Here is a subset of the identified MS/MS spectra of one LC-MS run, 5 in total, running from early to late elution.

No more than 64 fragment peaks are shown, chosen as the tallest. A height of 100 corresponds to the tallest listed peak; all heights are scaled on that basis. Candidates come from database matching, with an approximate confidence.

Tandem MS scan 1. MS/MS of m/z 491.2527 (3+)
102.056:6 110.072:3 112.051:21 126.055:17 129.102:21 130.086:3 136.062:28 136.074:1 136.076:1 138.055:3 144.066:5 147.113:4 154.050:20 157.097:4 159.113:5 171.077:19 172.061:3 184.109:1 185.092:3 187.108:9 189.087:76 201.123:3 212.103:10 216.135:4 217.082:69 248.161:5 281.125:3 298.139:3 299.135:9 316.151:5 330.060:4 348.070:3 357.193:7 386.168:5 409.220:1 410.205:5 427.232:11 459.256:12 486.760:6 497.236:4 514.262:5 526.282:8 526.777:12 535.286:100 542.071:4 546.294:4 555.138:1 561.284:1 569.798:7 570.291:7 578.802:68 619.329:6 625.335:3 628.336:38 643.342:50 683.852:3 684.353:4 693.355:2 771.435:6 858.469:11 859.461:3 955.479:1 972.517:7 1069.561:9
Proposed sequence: SEVSPNSKPSPNTK (confidence 99%)
Fragment matches: {"102.056": "immonium E", "129.102": "y1-H2O", "130.086": "y1-NH3", "147.113": "y1", "157.097": "int(SP-CO)", "159.113": "int(VS-CO)", "184.109": "int(PN-CO)", "185.092": "int(SP)", "187.108": "int(VS)", "189.087": "a2", "212.103": "int(PN)", "216.135": "int(SK)", "217.082": "b2", "248.161": "y2", "281.125": "int(SPN-H2O)", "298.139": "b3-H2O", "299.135": "int(SPN)", "316.151": "b3", "386.168": "int(SPNS)", "427.232": "int(PNSK)", "459.256": "y4", "486.760": "y9^2", "497.236": "int(PSPNT)", "526.282": "y10-H2O^2", "526.777": "y10-NH3^2", "535.286": "y10^2", "546.294": "y5", "569.798": "y11-H2O^2", "570.291": "y11-NH3^2", "578.802": "y11^2", "619.329": "y12-H2O^2", "625.335": "y6-H2O", "628.336": "y12^2", "643.342": "y6", "683.852": "y13-H2O^2", "684.353": "y13-H2O^2 13C", "771.435": "y7", "858.469": "y8", "955.479": "y9-NH3", "972.517": "y9", "1069.561": "y10"}

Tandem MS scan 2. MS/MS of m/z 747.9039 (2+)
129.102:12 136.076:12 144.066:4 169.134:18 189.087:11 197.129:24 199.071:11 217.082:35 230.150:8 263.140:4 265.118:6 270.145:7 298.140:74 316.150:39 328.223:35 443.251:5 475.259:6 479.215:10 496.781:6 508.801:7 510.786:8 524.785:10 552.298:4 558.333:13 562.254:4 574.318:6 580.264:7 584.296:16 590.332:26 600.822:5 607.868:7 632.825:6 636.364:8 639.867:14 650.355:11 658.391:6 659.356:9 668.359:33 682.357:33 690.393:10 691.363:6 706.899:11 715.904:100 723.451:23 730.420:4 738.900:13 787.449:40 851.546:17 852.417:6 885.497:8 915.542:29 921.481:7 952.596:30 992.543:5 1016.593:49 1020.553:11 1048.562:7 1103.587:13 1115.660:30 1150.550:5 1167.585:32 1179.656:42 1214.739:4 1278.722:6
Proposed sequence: DTVYTKGRVM(ox)PVL (confidence 99%)
Fragment matches: {"136.076": "immonium Y", "169.134": "int(PV-CO)", "189.087": "a2", "197.129": "int(PV)", "199.071": "b2-H2O", "217.082": "b2", "230.150": "int(TK)", "263.140": "int(VY)", "265.118": "int(YT)", "298.140": "b3-H2O", "316.150": "b3", "328.223": "y3", "475.259": "y4", "479.215": "b4", "508.801": "y9^2", "558.333": "y10-CH4SO^2", "562.254": "b5-H2O", "580.264": "b5", "584.296": "b10^2", "590.332": "y10^2", "607.868": "y11-CH4SO^2", "632.825": "b11^2", "639.867": "y11^2", "658.391": "y12-CH4SO^2", "682.357": "b12^2", "690.393": "y12^2", "715.904": "parent-CH4SO^2", "723.451": "y7-CH4SO", "738.900": "parent-H2O^2", "787.449": "y7", "851.546": "y8-CH4SO", "915.542": "y8", "921.481": "b8", "952.596": "y9-CH4SO", "1016.593": "y9", "1020.553": "b9", "1103.587": "b10-CH4SO", "1115.660": "y10-CH4SO", "1150.550": "b10-NH3", "1167.585": "b10", "1179.656": "y10", "1278.722": "y11"}

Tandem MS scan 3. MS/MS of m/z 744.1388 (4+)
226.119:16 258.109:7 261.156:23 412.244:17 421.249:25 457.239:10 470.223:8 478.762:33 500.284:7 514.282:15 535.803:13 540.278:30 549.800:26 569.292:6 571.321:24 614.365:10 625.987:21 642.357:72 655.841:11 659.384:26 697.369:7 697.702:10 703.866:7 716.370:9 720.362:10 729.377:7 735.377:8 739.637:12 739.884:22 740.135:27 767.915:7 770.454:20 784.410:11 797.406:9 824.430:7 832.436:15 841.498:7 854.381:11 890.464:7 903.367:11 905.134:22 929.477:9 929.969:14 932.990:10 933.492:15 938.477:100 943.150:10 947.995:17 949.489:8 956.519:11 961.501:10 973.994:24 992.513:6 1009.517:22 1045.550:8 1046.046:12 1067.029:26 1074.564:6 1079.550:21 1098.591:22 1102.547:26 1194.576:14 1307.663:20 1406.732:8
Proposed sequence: RDVSLAKADAAPDEKVLDSGFREIENK (confidence 99%)
Fragment matches: {"258.109": "int(ADA)", "261.156": "y2", "412.244": "b8-H2O^2", "421.249": "b8^2", "470.223": "int(PDEK)", "478.762": "b9^2", "514.282": "b10^2", "540.278": "y9^2", "549.800": "b11^2", "569.292": "int(PDEKV)", "571.321": "b5", "614.365": "a6", "625.987": "y16^3", "642.357": "b6", "655.841": "b13^2", "703.866": "y12^2", "720.362": "b14^2", "729.377": "b21^3", "739.637": "parent-H2O^4", "739.884": "parent-NH3^4", "740.135": "parent-NH3^4 13C", "767.915": "y13^2", "770.454": "b7", "784.410": "b15^2", "824.430": "b23^3", "832.436": "y14^2", "841.498": "b8", "905.134": "b25^3", "929.477": "y16-H2O^2", "929.969": "y16-NH3^2", "938.477": "y16^2", "943.150": "b26^3", "947.995": "b18^2", "956.519": "b9", "973.994": "y17^2", "992.513": "y8", "1009.517": "y18^2", "1067.029": "y19^2", "1079.550": "y9", "1098.591": "b11", "1102.547": "y20^2", "1194.576": "y10", "1307.663": "y11", "1406.732": "y12"}

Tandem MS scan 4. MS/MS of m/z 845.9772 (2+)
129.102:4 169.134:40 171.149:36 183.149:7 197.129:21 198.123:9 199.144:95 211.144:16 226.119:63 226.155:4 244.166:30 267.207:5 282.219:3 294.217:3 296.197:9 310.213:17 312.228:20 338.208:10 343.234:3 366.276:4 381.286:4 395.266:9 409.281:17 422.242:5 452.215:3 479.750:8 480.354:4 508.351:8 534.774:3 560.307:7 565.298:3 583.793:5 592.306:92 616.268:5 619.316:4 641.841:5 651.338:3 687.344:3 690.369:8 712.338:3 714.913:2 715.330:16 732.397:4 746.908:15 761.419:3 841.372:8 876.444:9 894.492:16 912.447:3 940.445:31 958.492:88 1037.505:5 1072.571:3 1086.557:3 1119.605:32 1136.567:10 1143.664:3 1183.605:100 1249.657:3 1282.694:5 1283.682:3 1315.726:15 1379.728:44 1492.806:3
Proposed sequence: VVLPVPQPEIM(ox)EVPK (confidence 99%)
Fragment matches: {"129.102": "y1-H2O", "169.134": "int(PV-CO)", "171.149": "a2", "183.149": "int(LP-CO)", "197.129": "int(PV)", "198.123": "int(PQ-CO)", "199.144": "b2", "211.144": "int(LP)", "226.119": "int(PQ)", "226.155": "y2-H2O", "244.166": "y2", "294.217": "b3-H2O", "310.213": "int(VLP)", "312.228": "b3", "343.234": "y3", "381.286": "a4", "409.281": "b4", "422.242": "int(PVPQ)", "452.215": "int(PQPE)", "479.750": "y8^2", "480.354": "a5", "508.351": "b5", "534.774": "y9-H2O^2", "560.307": "y10-CH4SO^2", "565.298": "int(PQPEI)", "583.793": "y10-NH3^2", "592.306": "y10^2", "616.268": "int(PEIM(ox)E)", "619.316": "y5", "641.841": "y11^2", "690.369": "y12^2", "712.338": "int(PQPEIM(ox))", "714.913": "y13-CH4SO^2", "715.330": "int(PEIM(ox)EV)", "732.397": "y6", "746.908": "y13^2", "894.492": "y8-CH4SO", "958.492": "y8", "1086.557": "y9", "1119.605": "y10-CH4SO", "1183.605": "y10", "1315.726": "y12-CH4SO", "1379.728": "y12", "1492.806": "y13"}

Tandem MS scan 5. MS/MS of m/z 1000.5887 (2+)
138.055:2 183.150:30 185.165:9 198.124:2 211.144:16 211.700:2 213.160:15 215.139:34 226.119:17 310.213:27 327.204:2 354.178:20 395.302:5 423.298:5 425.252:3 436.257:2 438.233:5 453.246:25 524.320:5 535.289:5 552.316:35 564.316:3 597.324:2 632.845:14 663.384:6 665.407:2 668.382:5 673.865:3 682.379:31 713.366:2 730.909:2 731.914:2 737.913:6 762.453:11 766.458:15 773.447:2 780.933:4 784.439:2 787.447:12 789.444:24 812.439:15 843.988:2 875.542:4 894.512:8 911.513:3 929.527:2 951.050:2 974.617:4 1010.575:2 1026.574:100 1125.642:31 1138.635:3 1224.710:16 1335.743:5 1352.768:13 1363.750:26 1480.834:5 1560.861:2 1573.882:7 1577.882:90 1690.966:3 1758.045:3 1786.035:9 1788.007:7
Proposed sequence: VLPIPQQVVPYPQRAVPV (confidence 99%)
Fragment matches: {"183.150": "int(LP-CO)", "185.165": "a2", "198.124": "int(PQ-CO)", "211.144": "int(LP)", "213.160": "b2", "215.139": "y2", "226.119": "int(PQ)", "310.213": "b3", "327.204": "int(QVV)", "354.178": "int(PQQ)", "395.302": "a4", "423.298": "b4", "436.257": "int(PIPQ)", "453.246": "int(PQQV)", "524.320": "y5-NH3", "552.316": "int(PQQVV)", "564.316": "int(PIPQQ)", "663.384": "int(PIPQQV)", "668.382": "y12-NH3^2", "766.458": "y7", "780.933": "y14-NH3^2", "789.444": "y14^2", "843.988": "b15^2", "875.542": "b8", "894.512": "y16^2", "929.527": "y8", "951.050": "y17^2", "1026.574": "y9", "1125.642": "y10", "1224.710": "y11", "1335.743": "y12-NH3", "1352.768": "y12", "1480.834": "y13", "1560.861": "y14-NH3", "1577.882": "y14", "1690.966": "y15", "1758.045": "a16", "1786.035": "b16", "1788.007": "y16"}

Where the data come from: The sample analysed here came from Homo sapiens. Conditions of this sample: material: breast milk. The technique used to fragment the peptides was HCD.